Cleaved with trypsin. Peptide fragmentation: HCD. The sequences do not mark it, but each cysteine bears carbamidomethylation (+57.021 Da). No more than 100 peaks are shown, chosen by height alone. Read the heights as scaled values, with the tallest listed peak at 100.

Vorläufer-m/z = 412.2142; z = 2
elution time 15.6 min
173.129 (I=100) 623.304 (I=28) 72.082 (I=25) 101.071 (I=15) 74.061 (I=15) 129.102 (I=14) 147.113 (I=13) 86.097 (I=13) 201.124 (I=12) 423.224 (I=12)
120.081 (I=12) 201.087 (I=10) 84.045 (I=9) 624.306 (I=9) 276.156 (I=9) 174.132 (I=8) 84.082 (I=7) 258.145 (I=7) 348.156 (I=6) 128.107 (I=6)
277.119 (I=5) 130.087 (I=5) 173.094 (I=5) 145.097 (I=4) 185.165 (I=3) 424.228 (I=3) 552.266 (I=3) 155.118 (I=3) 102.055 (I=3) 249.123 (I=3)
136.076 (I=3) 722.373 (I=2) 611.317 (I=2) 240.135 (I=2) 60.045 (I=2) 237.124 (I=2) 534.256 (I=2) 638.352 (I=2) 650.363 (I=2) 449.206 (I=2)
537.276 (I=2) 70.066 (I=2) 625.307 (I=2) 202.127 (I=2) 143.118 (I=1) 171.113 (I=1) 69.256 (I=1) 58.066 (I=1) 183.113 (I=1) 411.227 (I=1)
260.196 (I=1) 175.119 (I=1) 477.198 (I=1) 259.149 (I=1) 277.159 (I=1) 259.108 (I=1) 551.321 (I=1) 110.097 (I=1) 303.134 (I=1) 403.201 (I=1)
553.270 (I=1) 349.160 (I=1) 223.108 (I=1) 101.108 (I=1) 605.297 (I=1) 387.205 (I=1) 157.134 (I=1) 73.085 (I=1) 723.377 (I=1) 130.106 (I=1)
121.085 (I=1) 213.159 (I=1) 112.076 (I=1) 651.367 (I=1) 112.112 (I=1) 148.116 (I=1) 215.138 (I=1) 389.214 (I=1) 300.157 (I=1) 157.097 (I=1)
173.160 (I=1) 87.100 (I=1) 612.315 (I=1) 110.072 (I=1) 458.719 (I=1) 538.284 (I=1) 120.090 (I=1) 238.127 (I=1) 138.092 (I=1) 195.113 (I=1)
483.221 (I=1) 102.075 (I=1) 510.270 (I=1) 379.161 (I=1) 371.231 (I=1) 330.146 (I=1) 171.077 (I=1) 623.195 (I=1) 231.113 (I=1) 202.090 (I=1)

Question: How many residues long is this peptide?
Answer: 7 residues in total.

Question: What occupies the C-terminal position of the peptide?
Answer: Lysine, written K.

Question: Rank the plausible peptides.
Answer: TVAEFEK
Est. probability: 0.99

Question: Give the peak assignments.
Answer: 147.113 (y1) | 276.156 (y2) | 423.224 (y3) | 552.266 (y4) | 623.304 (y5) | 722.373 (y6) | 201.124 (b2) | 129.102 (y1-H2O) | 130.087 (y1-NH3) | 258.145 (y2-H2O) | 534.256 (y4-H2O) | 605.297 (y5-H2O) | 183.113 (b2-H2O) | 74.061 (a1) | 173.129 (a2) | 143.118 (int VA-CO) | 171.113 (int VA) | 173.094 (int AE-CO) | 201.087 (int AE) | 249.123 (int EF-CO) | 259.108 (int EF-H2O) | 277.119 (int EF) | 300.157 (int VAE) | 330.146 (int AEF-H2O) | 348.156 (int AEF) | 477.198 (int AEFE) | 72.082 (Imm-V) | 84.045 (Imm-E-H2O) | 84.082 (Imm-K-NH3) | 101.108 (Imm-K) | 102.055 (Imm-E) | 120.081 (Imm-F) | 73.085 (Imm-V iso1) | 121.085 (Imm-F iso1) | 130.106 (y1-H2O iso1) | 148.116 (y1 iso1) | 174.132 (a2 iso1) | 202.090 (int AE iso1) | 202.127 (b2 iso1) | 259.149 (y2-H2O iso1) | 277.159 (y2 iso1) | 349.160 (int AEF iso1) | 424.228 (y3 iso1) | 553.270 (y4 iso1) | 624.306 (y5 iso1) | 625.307 (y5 iso2) | 723.377 (y6 iso1)

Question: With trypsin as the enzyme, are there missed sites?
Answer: None were missed.

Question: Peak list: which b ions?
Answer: b2.

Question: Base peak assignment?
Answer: Ion: a2. m/z: 173.129. Corresponds to the first 2 residues (TV), charge 1+, minus CO.

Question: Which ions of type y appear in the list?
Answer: y1, y2, y3, y4, y5 and y6.